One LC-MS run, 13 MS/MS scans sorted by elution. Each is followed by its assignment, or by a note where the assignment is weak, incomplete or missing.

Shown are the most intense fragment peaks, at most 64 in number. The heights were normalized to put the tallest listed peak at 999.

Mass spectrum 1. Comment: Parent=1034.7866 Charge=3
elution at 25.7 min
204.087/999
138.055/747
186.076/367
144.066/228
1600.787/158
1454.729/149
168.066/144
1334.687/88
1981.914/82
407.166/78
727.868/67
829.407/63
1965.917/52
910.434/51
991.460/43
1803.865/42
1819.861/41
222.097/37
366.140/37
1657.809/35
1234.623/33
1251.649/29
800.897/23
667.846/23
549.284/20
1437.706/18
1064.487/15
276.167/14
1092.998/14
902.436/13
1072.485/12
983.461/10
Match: (+304.21)-EDALN(+1850.69)ETR
Chance of being right: 90%
Mods: a TMTpro tag on the N-terminus and an N-glycan of composition HexNAc6Hex3Fuc1 on N5
Taxon: Homo sapiens
Ions assigned: 204.087 -> ox HexNAc; 138.055 -> ox HexNAc fragment; 186.076 -> ox HexNAc-H2O; 144.066 -> ox HexNAc fragment; 1600.787 -> Y1+Fuc; 1454.729 -> Y1; 168.066 -> ox HexNAc-2H2O; 1981.914 -> Y4; 727.868 -> Y1^2; 829.407 -> Y2^2; 910.434 -> Y3^2; 991.460 -> Y4^2; 1803.865 -> Y2+Fuc; 1819.861 -> Y3; 366.140 -> ox HexHexNAc; 1657.809 -> Y2; 1251.649 -> Y0; 800.897 -> Y1+Fuc^2; 549.284 -> b2; 276.167 -> y2; 902.436 -> Y2+Fuc^2; 1072.485 -> Y5^2

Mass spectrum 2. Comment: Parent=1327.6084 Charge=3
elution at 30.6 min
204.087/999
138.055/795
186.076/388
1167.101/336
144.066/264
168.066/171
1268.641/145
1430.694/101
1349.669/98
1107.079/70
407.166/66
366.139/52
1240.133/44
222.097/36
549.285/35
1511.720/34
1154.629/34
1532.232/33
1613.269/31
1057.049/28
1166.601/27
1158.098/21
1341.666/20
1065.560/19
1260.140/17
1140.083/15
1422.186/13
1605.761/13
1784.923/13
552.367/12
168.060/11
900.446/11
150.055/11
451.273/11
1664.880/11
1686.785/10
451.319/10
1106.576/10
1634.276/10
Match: (+304.21)-EDALN(+1850.69)ETRESETK(+304.21)
Chance of being right: 90%
Mods: a TMTpro tag on the N-terminus, an N-glycan of composition HexNAc6Hex3Fuc1 on N5 and a TMTpro tag on K13
Taxon: Homo sapiens
Ions assigned: 204.087 -> ox HexNAc; 138.055 -> ox HexNAc fragment; 186.076 -> ox HexNAc-H2O; 1167.101 -> Y1^2; 144.066 -> ox HexNAc fragment; 168.066 -> ox HexNAc-2H2O; 1268.641 -> Y2^2; 1430.694 -> Y4^2; 1349.669 -> Y3^2; 366.139 -> ox HexHexNAc; 1240.133 -> Y1+Fuc^2; 549.285 -> b2; 1511.720 -> Y5^2; 1154.629 -> y7; 1341.666 -> Y2+Fuc^2; 1065.560 -> Y0^2; 552.367 -> y2; 451.319 -> y1

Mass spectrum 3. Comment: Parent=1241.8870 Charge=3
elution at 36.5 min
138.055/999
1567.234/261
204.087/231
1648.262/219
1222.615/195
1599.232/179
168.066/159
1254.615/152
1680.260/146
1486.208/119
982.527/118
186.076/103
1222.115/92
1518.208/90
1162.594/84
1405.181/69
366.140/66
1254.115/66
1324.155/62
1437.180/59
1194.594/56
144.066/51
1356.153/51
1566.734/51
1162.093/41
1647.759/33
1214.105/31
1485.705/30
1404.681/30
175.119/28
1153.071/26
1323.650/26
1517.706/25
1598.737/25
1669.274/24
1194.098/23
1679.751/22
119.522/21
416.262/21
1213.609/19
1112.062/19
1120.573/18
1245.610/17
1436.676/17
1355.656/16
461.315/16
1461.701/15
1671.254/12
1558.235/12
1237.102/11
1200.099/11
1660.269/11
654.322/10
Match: (+304.21)-RGTFTDC(+57.02)ALAN(+1419.50)M(+15.99)TEQIR
Chance of being right: 90%
Mods: a TMTpro tag on the N-terminus, carbamidomethylation on C7, an N-glycan of composition HexNAc3Hex5 on N11 and oxidation on M12
Taxon: Homo sapiens
Ions assigned: 138.055 -> ox HexNAc fragment; 204.087 -> ox HexNAc; 168.066 -> ox HexNAc-2H2O; 1254.615 -> Y1^2+i; 982.527 -> b6; 186.076 -> ox HexNAc-H2O; 1162.594 -> y10; 366.140 -> ox HexHexNAc; 1254.115 -> Y1^2; 144.066 -> ox HexNAc fragment; 1356.153 -> Y2^2+i; 175.119 -> y1; 1517.706 -> Y4^2; 1598.737 -> Y5^2; 416.262 -> y3; 1436.676 -> Y3^2; 1355.656 -> Y2^2; 461.315 -> b1

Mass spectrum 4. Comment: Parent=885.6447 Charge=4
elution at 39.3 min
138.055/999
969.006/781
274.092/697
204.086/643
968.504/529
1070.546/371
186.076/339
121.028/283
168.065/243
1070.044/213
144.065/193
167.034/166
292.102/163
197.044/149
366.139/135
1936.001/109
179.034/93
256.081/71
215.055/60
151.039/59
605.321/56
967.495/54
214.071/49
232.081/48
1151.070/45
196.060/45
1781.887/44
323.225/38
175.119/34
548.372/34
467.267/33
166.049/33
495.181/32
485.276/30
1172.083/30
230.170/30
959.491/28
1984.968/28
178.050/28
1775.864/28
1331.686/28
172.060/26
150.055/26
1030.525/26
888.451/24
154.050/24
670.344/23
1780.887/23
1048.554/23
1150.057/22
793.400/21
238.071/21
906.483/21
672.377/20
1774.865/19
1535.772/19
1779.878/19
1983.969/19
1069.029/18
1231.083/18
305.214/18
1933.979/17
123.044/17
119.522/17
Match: (+304.21)-GQDSTIAASEQQVAAR + O-linked sugar of composition HexNAc2Hex2NeuAc3 (+1603.551 Da) (site open)
Chance of being right: 90%
Ions assigned: 138.055 -> ox HexNAc fragment; 969.006 -> Y0^2+i; 274.092 -> ox NeuAc-H2O; 204.086 -> ox HexNAc; 968.504 -> Y0^2; 1070.546 -> Y1^2+i; 186.076 -> ox HexNAc-H2O; 168.065 -> ox HexNAc-2H2O; 1070.044 -> Y1^2; 144.065 -> ox HexNAc fragment; 292.102 -> ox NeuAc; 366.139 -> ox HexHexNAc; 1936.001 -> Y0; 605.321 -> b3; 175.119 -> y1; 959.491 -> y9; 1331.686 -> y13; 1030.525 -> y10; 888.451 -> y8; 1048.554 -> b8; 793.400 -> b5; 906.483 -> b6; 672.377 -> y6; 305.214 -> intact tag

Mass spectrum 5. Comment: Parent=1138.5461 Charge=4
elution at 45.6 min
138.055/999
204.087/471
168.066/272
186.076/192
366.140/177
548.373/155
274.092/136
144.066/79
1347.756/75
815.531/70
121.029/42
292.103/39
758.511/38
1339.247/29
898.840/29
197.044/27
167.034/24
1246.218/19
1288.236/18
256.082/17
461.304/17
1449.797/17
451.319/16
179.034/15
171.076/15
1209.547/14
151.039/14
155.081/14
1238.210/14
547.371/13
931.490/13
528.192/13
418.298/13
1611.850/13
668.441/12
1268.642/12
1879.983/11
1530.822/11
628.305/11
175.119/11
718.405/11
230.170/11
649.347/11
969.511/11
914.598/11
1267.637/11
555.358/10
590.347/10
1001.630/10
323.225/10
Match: (+304.21)-LHINHNNLTESVGPLPK(+304.21) plus an N-glycan near 2060 Da; its composition is open
Chance of being right: 90%
Ions assigned: 138.055 -> ox HexNAc fragment; 204.087 -> ox HexNAc; 168.066 -> ox HexNAc-2H2O; 186.076 -> ox HexNAc-H2O; 366.140 -> ox HexHexNAc; 548.373 -> y2; 274.092 -> ox NeuAc-H2O; 144.066 -> ox HexNAc fragment; 1347.756 -> Y1^2; 815.531 -> y5; 292.103 -> ox NeuAc; 758.511 -> y4; 898.840 -> Y1^3; 1246.218 -> Y0^2; 451.319 -> y1; 155.081 -> int(GP); 528.192 -> ox Hex2HexNAc; 418.298 -> b1; 668.441 -> b3; 914.598 -> y6; 555.358 -> b2; 1001.630 -> y7

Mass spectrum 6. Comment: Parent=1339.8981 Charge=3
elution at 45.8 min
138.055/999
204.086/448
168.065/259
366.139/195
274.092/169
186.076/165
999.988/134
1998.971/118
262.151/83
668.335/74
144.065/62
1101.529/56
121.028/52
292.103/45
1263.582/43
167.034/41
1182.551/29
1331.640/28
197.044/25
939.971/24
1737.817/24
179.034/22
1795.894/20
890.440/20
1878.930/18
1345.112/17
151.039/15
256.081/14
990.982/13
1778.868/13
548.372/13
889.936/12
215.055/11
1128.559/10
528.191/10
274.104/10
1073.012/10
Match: (+304.21)-FEN(+2221.79)QTGFPPPDSR
Chance of being right: 90%
Mods: a TMTpro tag on the N-terminus and an N-glycan of composition HexNAc4Hex6Fuc1NeuAc1 on N3
Taxon: Homo sapiens
Ions assigned: 138.055 -> ox HexNAc fragment; 204.086 -> ox HexNAc; 168.065 -> ox HexNAc-2H2O; 366.139 -> ox HexHexNAc; 274.092 -> ox NeuAc-H2O; 186.076 -> ox HexNAc-H2O; 999.988 -> Y1^2; 1998.971 -> Y1; 262.151 -> y2; 668.335 -> y6; 144.065 -> ox HexNAc fragment; 1101.529 -> y10; 292.103 -> ox NeuAc; 1263.582 -> Y4^2; 1182.551 -> Y3^2; 1795.894 -> Y0; 1128.559 -> b7; 528.191 -> ox Hex2HexNAc; 1073.012 -> Y1+Fuc^2

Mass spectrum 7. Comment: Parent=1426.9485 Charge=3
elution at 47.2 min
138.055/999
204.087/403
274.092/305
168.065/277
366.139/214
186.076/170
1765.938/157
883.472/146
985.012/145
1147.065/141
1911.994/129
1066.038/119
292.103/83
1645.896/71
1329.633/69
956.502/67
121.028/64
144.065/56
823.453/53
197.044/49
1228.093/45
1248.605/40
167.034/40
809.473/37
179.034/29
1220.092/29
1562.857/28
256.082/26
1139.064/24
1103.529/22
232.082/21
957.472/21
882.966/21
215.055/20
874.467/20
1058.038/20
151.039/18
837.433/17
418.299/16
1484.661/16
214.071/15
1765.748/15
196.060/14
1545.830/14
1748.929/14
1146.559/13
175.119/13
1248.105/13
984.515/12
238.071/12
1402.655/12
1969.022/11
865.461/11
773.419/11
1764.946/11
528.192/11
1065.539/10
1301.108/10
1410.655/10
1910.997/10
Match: (+304.21)-LYLDHNN(+2715.96)LTR
Chance of being right: 90%
Mods: a TMTpro tag on the N-terminus and an N-glycan of composition HexNAc5Hex6Fuc1NeuAc2 on N7
Taxon: Homo sapiens
Ions assigned: 138.055 -> ox HexNAc fragment; 204.087 -> ox HexNAc; 274.092 -> ox NeuAc-H2O; 168.065 -> ox HexNAc-2H2O; 366.139 -> ox HexHexNAc; 186.076 -> ox HexNAc-H2O; 1765.938 -> Y1; 883.472 -> Y1^2; 985.012 -> Y2^2; 1147.065 -> Y4^2; 1911.994 -> Y1+Fuc; 1066.038 -> Y3^2; 292.103 -> ox NeuAc; 956.502 -> Y1+Fuc^2; 144.065 -> ox HexNAc fragment; 1228.093 -> Y5^2; 809.473 -> b4; 1562.857 -> Y0; 1058.038 -> Y2+Fuc^2; 418.299 -> b1; 175.119 -> y1; 1969.022 -> Y2; 528.192 -> ox Hex2HexNAc

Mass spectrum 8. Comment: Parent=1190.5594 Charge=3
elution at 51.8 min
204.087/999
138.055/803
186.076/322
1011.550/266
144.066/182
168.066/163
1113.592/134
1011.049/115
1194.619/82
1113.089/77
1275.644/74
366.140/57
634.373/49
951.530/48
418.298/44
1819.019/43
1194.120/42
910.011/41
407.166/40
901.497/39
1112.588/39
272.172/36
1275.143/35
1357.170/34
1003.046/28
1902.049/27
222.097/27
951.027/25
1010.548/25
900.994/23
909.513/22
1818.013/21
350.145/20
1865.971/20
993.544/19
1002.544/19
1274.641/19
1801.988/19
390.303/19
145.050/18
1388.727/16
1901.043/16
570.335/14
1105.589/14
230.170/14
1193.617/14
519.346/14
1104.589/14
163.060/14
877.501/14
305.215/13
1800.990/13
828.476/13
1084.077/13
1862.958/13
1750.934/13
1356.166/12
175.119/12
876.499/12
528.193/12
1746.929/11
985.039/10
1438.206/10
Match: none found

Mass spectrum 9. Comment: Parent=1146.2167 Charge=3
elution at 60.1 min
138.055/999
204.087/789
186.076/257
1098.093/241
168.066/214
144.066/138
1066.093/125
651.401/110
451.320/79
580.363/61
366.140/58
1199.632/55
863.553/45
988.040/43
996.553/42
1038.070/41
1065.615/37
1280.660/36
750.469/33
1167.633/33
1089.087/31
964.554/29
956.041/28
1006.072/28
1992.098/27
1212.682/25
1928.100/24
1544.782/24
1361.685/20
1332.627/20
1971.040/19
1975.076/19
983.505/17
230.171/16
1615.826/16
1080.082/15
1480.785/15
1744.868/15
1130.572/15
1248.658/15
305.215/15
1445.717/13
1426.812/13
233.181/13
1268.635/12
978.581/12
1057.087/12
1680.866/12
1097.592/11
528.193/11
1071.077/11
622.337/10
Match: (+304.21)-NM(+15.99)TLFSDLVAEK(+304.21) with an N-glycan of about 1445 Da, composition not settled
Chance of being right: 90%
Ions assigned: 138.055 -> ox HexNAc fragment; 204.087 -> ox HexNAc; 186.076 -> ox HexNAc-H2O; 1098.093 -> Y1^2; 168.066 -> ox HexNAc-2H2O; 144.066 -> ox HexNAc fragment; 651.401 -> y3; 451.320 -> y1; 580.363 -> y2; 366.140 -> ox HexHexNAc; 1199.632 -> Y2^2; 863.553 -> y5; 996.553 -> Y0^2; 1065.615 -> y7; 1280.660 -> Y3^2; 750.469 -> y4; 1992.098 -> Y0; 1212.682 -> y8; 1361.685 -> Y4^2; 305.215 -> intact tag; 1426.812 -> y10; 978.581 -> y6; 528.193 -> ox Hex2HexNAc

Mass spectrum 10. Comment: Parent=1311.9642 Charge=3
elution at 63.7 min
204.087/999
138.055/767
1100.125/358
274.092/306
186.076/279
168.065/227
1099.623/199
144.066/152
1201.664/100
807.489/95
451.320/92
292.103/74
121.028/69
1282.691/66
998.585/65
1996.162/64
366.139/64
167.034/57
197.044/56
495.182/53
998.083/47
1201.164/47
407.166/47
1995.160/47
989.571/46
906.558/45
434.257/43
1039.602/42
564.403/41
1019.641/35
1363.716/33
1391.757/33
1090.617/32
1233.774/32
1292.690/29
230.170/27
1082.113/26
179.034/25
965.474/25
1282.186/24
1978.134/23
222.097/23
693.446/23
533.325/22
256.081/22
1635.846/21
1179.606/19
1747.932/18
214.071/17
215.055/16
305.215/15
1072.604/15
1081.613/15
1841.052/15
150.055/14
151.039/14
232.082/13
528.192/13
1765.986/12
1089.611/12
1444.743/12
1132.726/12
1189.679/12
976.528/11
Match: (+304.21)-EVN(+1938.71)DTLLVNELK(+304.21)
Chance of being right: 90%
Mods: a TMTpro tag on the N-terminus, an N-glycan of composition HexNAc5Hex3Fuc1NeuAc1 on N3 and a TMTpro tag on K12
Taxon: Homo sapiens
Ions assigned: 204.087 -> ox HexNAc; 138.055 -> ox HexNAc fragment; 1100.125 -> Y1^2+i; 274.092 -> ox NeuAc-H2O; 186.076 -> ox HexNAc-H2O; 168.065 -> ox HexNAc-2H2O; 1099.623 -> Y1^2; 144.066 -> ox HexNAc fragment; 1201.664 -> Y2^2+i; 807.489 -> y4; 451.320 -> y1; 292.103 -> ox NeuAc; 1282.691 -> Y3^2+i; 998.585 -> Y0^2+i; 1996.162 -> Y0+i; 366.139 -> ox HexHexNAc; 998.083 -> Y0^2; 1201.164 -> Y2^2; 1995.160 -> Y0; 906.558 -> y5; 434.257 -> b1; 564.403 -> y2; 1019.641 -> y6; 1233.774 -> y8; 1282.186 -> Y3^2; 693.446 -> y3; 533.325 -> b2; 305.215 -> intact tag; 528.192 -> ox Hex2HexNAc; 1089.611 -> b7; 1132.726 -> y7; 976.528 -> b6

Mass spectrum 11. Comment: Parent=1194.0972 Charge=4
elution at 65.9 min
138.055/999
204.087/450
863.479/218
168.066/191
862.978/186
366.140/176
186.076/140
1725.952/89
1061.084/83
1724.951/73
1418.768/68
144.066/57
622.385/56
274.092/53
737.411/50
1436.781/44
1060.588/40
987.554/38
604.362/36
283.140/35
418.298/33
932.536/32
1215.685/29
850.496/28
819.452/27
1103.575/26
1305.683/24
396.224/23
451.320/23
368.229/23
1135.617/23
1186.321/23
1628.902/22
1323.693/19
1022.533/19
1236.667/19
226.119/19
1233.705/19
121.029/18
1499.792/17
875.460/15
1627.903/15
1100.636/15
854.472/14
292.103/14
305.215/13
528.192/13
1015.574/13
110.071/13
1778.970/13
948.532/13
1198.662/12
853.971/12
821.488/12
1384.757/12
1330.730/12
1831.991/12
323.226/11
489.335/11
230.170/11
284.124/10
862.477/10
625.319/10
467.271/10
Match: no reliable match

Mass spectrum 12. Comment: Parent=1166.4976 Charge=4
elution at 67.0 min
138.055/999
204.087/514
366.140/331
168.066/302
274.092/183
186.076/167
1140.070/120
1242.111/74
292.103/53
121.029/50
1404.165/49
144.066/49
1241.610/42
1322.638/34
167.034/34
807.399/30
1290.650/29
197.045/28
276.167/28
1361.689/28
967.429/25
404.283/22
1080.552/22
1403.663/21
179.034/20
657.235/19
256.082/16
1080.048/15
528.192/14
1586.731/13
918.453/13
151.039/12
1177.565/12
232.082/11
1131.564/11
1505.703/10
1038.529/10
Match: (+304.21)-VC(+57.02)QDC(+57.02)PLLAPLNDTR with an N-glycan of about 2587 Da, composition not settled
Chance of being right: 90%
Ions assigned: 138.055 -> ox HexNAc fragment; 204.087 -> ox HexNAc; 366.140 -> ox HexHexNAc; 168.066 -> ox HexNAc-2H2O; 274.092 -> ox NeuAc-H2O; 186.076 -> ox HexNAc-H2O; 1140.070 -> Y1^2; 1242.111 -> Y2^2+i; 292.103 -> ox NeuAc; 1404.165 -> Y4^2+i; 144.066 -> ox HexNAc fragment; 1241.610 -> Y2^2; 1322.638 -> Y3^2; 807.399 -> b4; 1290.650 -> b8; 276.167 -> y2; 1361.689 -> b9; 967.429 -> b5; 404.283 -> b1; 1403.663 -> Y4^2; 657.235 -> ox HexHexNAcNeuAc; 528.192 -> ox Hex2HexNAc; 1177.565 -> b7; 1038.529 -> Y0^2

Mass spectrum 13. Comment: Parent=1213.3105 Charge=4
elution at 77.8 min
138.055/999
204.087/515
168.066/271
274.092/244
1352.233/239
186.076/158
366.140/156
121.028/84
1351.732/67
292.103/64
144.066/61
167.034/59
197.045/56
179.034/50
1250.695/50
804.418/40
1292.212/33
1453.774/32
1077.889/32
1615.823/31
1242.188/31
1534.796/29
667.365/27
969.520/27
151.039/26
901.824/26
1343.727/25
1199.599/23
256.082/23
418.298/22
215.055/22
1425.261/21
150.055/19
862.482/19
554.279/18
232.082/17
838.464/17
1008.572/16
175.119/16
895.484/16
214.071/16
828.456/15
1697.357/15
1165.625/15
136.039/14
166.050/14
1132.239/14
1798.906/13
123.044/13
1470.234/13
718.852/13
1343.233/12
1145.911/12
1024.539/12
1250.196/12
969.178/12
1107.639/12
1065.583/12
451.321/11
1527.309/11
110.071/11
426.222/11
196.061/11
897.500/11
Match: (+304.21)-LGSFEGLVNLTFIHLQHNR carrying about 2351 Da of N-glycan of unsettled composition
Chance of being right: 90%
Ions assigned: 138.055 -> ox HexNAc fragment; 204.087 -> ox HexNAc; 168.066 -> ox HexNAc-2H2O; 186.076 -> ox HexNAc-H2O; 366.140 -> ox HexHexNAc; 1351.732 -> Y1^2; 144.066 -> ox HexNAc fragment; 804.418 -> y6; 667.365 -> y5; 969.520 -> y16^2; 418.298 -> b1; 554.279 -> y4; 838.464 -> b5; 1008.572 -> b7; 175.119 -> y1; 895.484 -> b6; 1165.625 -> y9; 1250.196 -> Y0^2; 969.178 -> Y2^3; 1107.639 -> b8; 110.071 -> imm. H; 426.222 -> y3

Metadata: Source organism: Homo sapiens. Recorded for this sample: material: aortic valve leaflet; extract: guanidine HCl extract, glycopeptide enriched (HILIC-Z); multiplexed groups: control valve, noncalcified and calcified regions of diseased valve, pooled reference. The digestion used trypsin. The fragmentation method was HCD, and the measurements were made on Orbitrap Ascend.